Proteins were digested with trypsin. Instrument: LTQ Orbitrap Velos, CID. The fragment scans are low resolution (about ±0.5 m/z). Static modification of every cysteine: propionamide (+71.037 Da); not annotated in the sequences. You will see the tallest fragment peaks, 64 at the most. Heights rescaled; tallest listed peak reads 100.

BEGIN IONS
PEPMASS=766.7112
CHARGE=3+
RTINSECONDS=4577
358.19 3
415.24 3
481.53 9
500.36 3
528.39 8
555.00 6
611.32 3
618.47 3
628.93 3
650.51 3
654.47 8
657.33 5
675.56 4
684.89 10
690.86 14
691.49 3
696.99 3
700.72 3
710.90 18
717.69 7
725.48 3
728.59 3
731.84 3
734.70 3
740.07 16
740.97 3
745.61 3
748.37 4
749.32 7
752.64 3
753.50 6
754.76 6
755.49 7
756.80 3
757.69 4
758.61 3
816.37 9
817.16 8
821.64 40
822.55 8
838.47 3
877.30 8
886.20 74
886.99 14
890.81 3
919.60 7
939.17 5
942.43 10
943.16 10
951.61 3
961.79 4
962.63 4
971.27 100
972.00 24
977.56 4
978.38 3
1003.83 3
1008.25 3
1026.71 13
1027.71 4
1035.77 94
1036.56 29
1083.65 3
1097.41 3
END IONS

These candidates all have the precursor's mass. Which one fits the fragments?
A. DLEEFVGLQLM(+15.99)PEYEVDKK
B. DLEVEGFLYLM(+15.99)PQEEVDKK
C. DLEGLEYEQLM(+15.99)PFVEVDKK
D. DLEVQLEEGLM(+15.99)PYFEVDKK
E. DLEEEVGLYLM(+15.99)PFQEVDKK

Answer: C
Counting the matched b and y ions gives 5 for A, 5 for B, 17 for C, 4 for D and 4 for E.

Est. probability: 0.99
Peak assignments:
m/z 971.27: y16(2+)
m/z 1035.77: y17(2+)
m/z 886.20: y14(2+)
m/z 821.64: y13(2+)
m/z 740.07: y12(2+)
m/z 690.86: y17(3+)
m/z 1026.71: y17-H2O(2+)
m/z 942.43: y15(2+)
m/z 684.89: y17-H2O(3+)
m/z 481.53: y8(2+)
m/z 528.39: b5
m/z 657.33: b6
m/z 675.56: y11(2+)
m/z 618.47: y5
m/z 358.19: b3
m/z 415.24: b4
m/z 611.32: y10(2+)